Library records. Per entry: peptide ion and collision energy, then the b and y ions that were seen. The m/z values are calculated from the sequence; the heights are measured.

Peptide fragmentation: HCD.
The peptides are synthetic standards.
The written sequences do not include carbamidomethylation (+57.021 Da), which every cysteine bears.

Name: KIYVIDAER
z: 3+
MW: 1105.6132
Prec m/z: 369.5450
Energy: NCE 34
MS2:
mz: 175.12, rel: 100.0, ion: y1
mz: 242.19, rel: 7.4, ion: b2
mz: 245.62, rel: 0.8, ion: y4^2
mz: 304.16, rel: 10.6, ion: y2
mz: 375.20, rel: 30.3, ion: y3
mz: 405.25, rel: 8.5, ion: b3
mz: 490.23, rel: 50.8, ion: y4
mz: 504.32, rel: 14.4, ion: b4
mz: 603.31, rel: 5.0, ion: y5
mz: 617.40, rel: 1.1, ion: b5

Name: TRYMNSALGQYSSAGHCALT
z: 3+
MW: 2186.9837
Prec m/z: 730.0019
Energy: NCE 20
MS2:
mz: 120.07, rel: 20.6, ion: y1
mz: 233.15, rel: 11.7, ion: y2
mz: 412.69, rel: 4.0, ion: b7^2
mz: 452.20, rel: 3.1, ion: y9^2
mz: 469.23, rel: 10.0, ion: b8^2
mz: 497.74, rel: 7.5, ion: b9^2
mz: 533.73, rel: 5.5, ion: y10^2
mz: 552.26, rel: 2.2, ion: b4
mz: 561.77, rel: 15.0, ion: b10^2
mz: 601.28, rel: 1.4, ion: y5
mz: 626.27, rel: 3.4, ion: y12^2
mz: 643.30, rel: 24.3, ion: b11^2
mz: 658.30, rel: 7.4, ion: y6
mz: 666.30, rel: 2.0, ion: b5
mz: 682.82, rel: 1.7, ion: y13^2
mz: 686.82, rel: 6.6, ion: b12^2
mz: 718.34, rel: 8.1, ion: y14^2
mz: 753.33, rel: 2.2, ion: b6
mz: 765.85, rel: 2.2, ion: b14^2
mz: 794.36, rel: 1.6, ion: b15^2
mz: 816.37, rel: 11.6, ion: y8
mz: 824.37, rel: 17.9, ion: b7
mz: 862.89, rel: 4.6, ion: b16^2
mz: 903.40, rel: 20.6, ion: y9
mz: 937.46, rel: 15.2, ion: b8
mz: 942.91, rel: 8.5, ion: b17^2
mz: 978.43, rel: 100.0, ion: b18^2
mz: 994.48, rel: 8.1, ion: b9
mz: 1034.97, rel: 63.0, ion: b19^2
mz: 1066.46, rel: 10.4, ion: y10
mz: 1122.54, rel: 11.1, ion: b10
mz: 1251.54, rel: 4.3, ion: y12
mz: 1285.60, rel: 1.8, ion: b11

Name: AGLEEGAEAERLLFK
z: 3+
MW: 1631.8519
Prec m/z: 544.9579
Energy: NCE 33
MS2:
mz: 129.07, rel: 13.9, ion: b2
mz: 147.11, rel: 32.0, ion: y1
mz: 242.15, rel: 16.5, ion: b3
mz: 294.18, rel: 27.4, ion: y2
mz: 371.19, rel: 4.5, ion: b4
mz: 407.27, rel: 3.7, ion: y3
mz: 438.77, rel: 6.9, ion: y7^2
mz: 503.29, rel: 7.5, ion: y8^2
mz: 538.81, rel: 8.0, ion: y9^2
mz: 567.32, rel: 61.7, ion: y10^2
mz: 613.80, rel: 4.0, ion: b12^2
mz: 631.84, rel: 76.3, ion: y11^2
mz: 676.45, rel: 4.1, ion: y5
mz: 696.36, rel: 100.0, ion: y12^2
mz: 752.90, rel: 17.2, ion: y13^2
mz: 781.41, rel: 30.4, ion: y14^2
mz: 805.49, rel: 4.3, ion: y6
mz: 876.53, rel: 12.7, ion: y7
mz: 1005.57, rel: 9.5, ion: y8
mz: 1076.61, rel: 4.0, ion: y9
mz: 1133.63, rel: 10.4, ion: y10

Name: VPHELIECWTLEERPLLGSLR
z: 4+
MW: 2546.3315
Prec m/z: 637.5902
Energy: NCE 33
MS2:
mz: 175.12, rel: 6.8, ion: y1
mz: 197.13, rel: 2.5, ion: b2
mz: 232.12, rel: 0.6, ion: b4^2
mz: 288.20, rel: 0.7, ion: y2
mz: 334.19, rel: 2.9, ion: b3
mz: 375.24, rel: 0.8, ion: y3
mz: 378.24, rel: 1.0, ion: y7^2
mz: 409.72, rel: 1.8, ion: b7^2
mz: 428.25, rel: 1.0, ion: y11^3
mz: 432.26, rel: 5.7, ion: y4
mz: 456.29, rel: 8.1, ion: y8^2
mz: 461.94, rel: 0.7, ion: y12^3
mz: 463.23, rel: 4.8, ion: b4
mz: 489.74, rel: 2.5, ion: b8^2
mz: 520.81, rel: 24.7, ion: y9^2
mz: 523.96, rel: 0.8, ion: y13^3
mz: 545.34, rel: 2.6, ion: y5
mz: 576.31, rel: 13.9, ion: b5
mz: 582.78, rel: 1.4, ion: b9^2
mz: 585.34, rel: 53.2, ion: y10^2
mz: 641.88, rel: 78.8, ion: y11^2
mz: 658.42, rel: 1.0, ion: y6
mz: 689.40, rel: 11.7, ion: b6
mz: 692.40, rel: 100.0, ion: y12^2
mz: 755.48, rel: 6.8, ion: y7
mz: 785.44, rel: 34.3, ion: y13^2
mz: 818.44, rel: 10.3, ion: b7
mz: 865.46, rel: 11.5, ion: y14^2
mz: 929.98, rel: 3.7, ion: y15^2
mz: 978.47, rel: 10.3, ion: b8
mz: 1164.55, rel: 1.7, ion: b9

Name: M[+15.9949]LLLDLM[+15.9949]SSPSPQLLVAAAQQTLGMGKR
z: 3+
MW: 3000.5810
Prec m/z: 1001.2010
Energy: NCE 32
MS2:
mz: 175.12, rel: 26.3, ion: y1
mz: 261.13, rel: 61.9, ion: b2
mz: 360.24, rel: 12.5, ion: y3
mz: 374.21, rel: 100.0, ion: b3
mz: 487.29, rel: 13.0, ion: b4
mz: 545.30, rel: 2.8, ion: y10^2
mz: 548.30, rel: 18.6, ion: y5
mz: 602.32, rel: 20.9, ion: b5
mz: 616.33, rel: 3.6, ion: y12^2
mz: 661.38, rel: 10.0, ion: y6
mz: 665.87, rel: 7.1, ion: y13^2
mz: 715.41, rel: 8.5, ion: b6
mz: 762.43, rel: 10.5, ion: y7
mz: 862.44, rel: 7.9, ion: b7
mz: 890.49, rel: 18.1, ion: y8
mz: 891.51, rel: 32.1, ion: y17^2
mz: 935.02, rel: 3.9, ion: y18^2
mz: 949.47, rel: 5.1, ion: b8
mz: 983.55, rel: 43.3, ion: y19^2
mz: 1018.55, rel: 24.1, ion: y9
mz: 1027.06, rel: 12.9, ion: y20^2
mz: 1036.51, rel: 5.5, ion: b9
mz: 1070.58, rel: 20.8, ion: y21^2
mz: 1089.58, rel: 25.0, ion: y10
mz: 1144.10, rel: 11.2, ion: y22^2
mz: 1160.62, rel: 29.0, ion: y11
mz: 1200.64, rel: 10.5, ion: y23^2
mz: 1220.59, rel: 5.7, ion: b11
mz: 1231.66, rel: 49.1, ion: y12
mz: 1258.15, rel: 10.3, ion: y24^2
mz: 1314.70, rel: 12.0, ion: y25^2
mz: 1330.73, rel: 28.5, ion: y13
mz: 1443.81, rel: 12.3, ion: y14
mz: 1556.89, rel: 6.8, ion: y15
mz: 1782.01, rel: 5.7, ion: y17

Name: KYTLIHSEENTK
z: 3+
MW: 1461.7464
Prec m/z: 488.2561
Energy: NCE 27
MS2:
mz: 147.11, rel: 14.4, ion: y1
mz: 248.16, rel: 5.4, ion: y2
mz: 292.17, rel: 3.9, ion: b2
mz: 362.20, rel: 5.4, ion: y3
mz: 378.72, rel: 19.0, ion: b6^2
mz: 393.21, rel: 4.0, ion: b3
mz: 422.24, rel: 2.8, ion: b7^2
mz: 422.69, rel: 27.4, ion: y7^2
mz: 479.24, rel: 17.6, ion: y8^2
mz: 491.25, rel: 5.1, ion: y4
mz: 506.30, rel: 3.7, ion: b4
mz: 535.78, rel: 10.9, ion: y9^2
mz: 551.28, rel: 3.1, ion: b9^2
mz: 586.30, rel: 47.1, ion: y10^2
mz: 608.30, rel: 5.5, ion: b10^2
mz: 619.38, rel: 13.9, ion: b5
mz: 620.29, rel: 7.6, ion: y5
mz: 658.83, rel: 19.2, ion: b11^2
mz: 667.83, rel: 100.0, ion: y11^2
mz: 707.32, rel: 49.2, ion: y6
mz: 844.38, rel: 25.4, ion: y7
mz: 957.46, rel: 4.7, ion: y8
mz: 1070.55, rel: 3.1, ion: y9

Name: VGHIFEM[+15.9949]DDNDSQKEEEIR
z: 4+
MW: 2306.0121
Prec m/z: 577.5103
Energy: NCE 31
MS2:
mz: 157.10, rel: 5.0, ion: b2
mz: 175.12, rel: 18.3, ion: y1
mz: 277.66, rel: 2.5, ion: b5^2
mz: 288.20, rel: 49.0, ion: y2
mz: 294.16, rel: 55.6, ion: b3
mz: 342.18, rel: 16.7, ion: b6^2
mz: 402.22, rel: 16.5, ion: y6^2
mz: 407.24, rel: 32.5, ion: b4
mz: 415.70, rel: 28.7, ion: b7^2
mz: 417.25, rel: 16.1, ion: y3
mz: 466.25, rel: 5.4, ion: y7^2
mz: 473.21, rel: 11.1, ion: b8^2
mz: 509.76, rel: 52.8, ion: y8^2
mz: 530.72, rel: 10.6, ion: b9^2
mz: 542.23, rel: 11.0, ion: y13^3
mz: 546.29, rel: 31.1, ion: y4
mz: 554.31, rel: 31.7, ion: b5
mz: 567.28, rel: 49.4, ion: y9^2
mz: 587.75, rel: 1.6, ion: b10^2
mz: 624.30, rel: 90.6, ion: y10^2
mz: 634.27, rel: 5.0, ion: y15^3
mz: 645.26, rel: 1.9, ion: b11^2
mz: 675.33, rel: 46.2, ion: y5
mz: 681.81, rel: 62.5, ion: y11^2
mz: 683.35, rel: 51.9, ion: b6
mz: 736.66, rel: 10.9, ion: y18^3
mz: 739.32, rel: 100.0, ion: y12^2
mz: 803.43, rel: 20.7, ion: y6
mz: 812.84, rel: 18.4, ion: y13^2
mz: 830.39, rel: 5.6, ion: b7
mz: 877.36, rel: 3.9, ion: y14^2
mz: 931.48, rel: 3.4, ion: y7
mz: 945.41, rel: 3.4, ion: b8
mz: 950.90, rel: 2.6, ion: y15^2
mz: 1007.44, rel: 2.9, ion: y16^2
mz: 1018.52, rel: 4.4, ion: y8
mz: 1133.54, rel: 2.3, ion: y9

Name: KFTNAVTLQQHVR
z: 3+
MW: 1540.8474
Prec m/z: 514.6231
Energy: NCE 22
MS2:
mz: 175.12, rel: 14.9, ion: y1
mz: 206.13, rel: 3.3, ion: y3^2
mz: 270.16, rel: 3.0, ion: y4^2
mz: 274.19, rel: 10.4, ion: y2
mz: 276.17, rel: 6.0, ion: b2
mz: 331.19, rel: 2.5, ion: b6^2
mz: 334.19, rel: 6.9, ion: y5^2
mz: 381.71, rel: 11.3, ion: b7^2
mz: 390.73, rel: 10.1, ion: y6^2
mz: 411.25, rel: 24.5, ion: y3
mz: 441.25, rel: 21.3, ion: y7^2
mz: 490.79, rel: 6.9, ion: y8^2
mz: 491.26, rel: 1.9, ion: b4
mz: 526.30, rel: 3.6, ion: y9^2
mz: 539.30, rel: 41.7, ion: y4
mz: 562.30, rel: 24.1, ion: b5
mz: 566.31, rel: 3.1, ion: b10^2
mz: 583.33, rel: 8.8, ion: y10^2
mz: 633.85, rel: 51.7, ion: y11^2
mz: 634.84, rel: 21.2, ion: b11^2
mz: 661.37, rel: 16.0, ion: b6
mz: 667.36, rel: 41.2, ion: y5
mz: 684.38, rel: 11.1, ion: b12^2
mz: 707.38, rel: 100.0, ion: y12^2
mz: 762.41, rel: 23.2, ion: b7
mz: 780.45, rel: 11.9, ion: y6
mz: 875.50, rel: 10.9, ion: b8
mz: 881.50, rel: 26.6, ion: y7
mz: 980.56, rel: 2.0, ion: y8
mz: 1003.56, rel: 4.7, ion: b9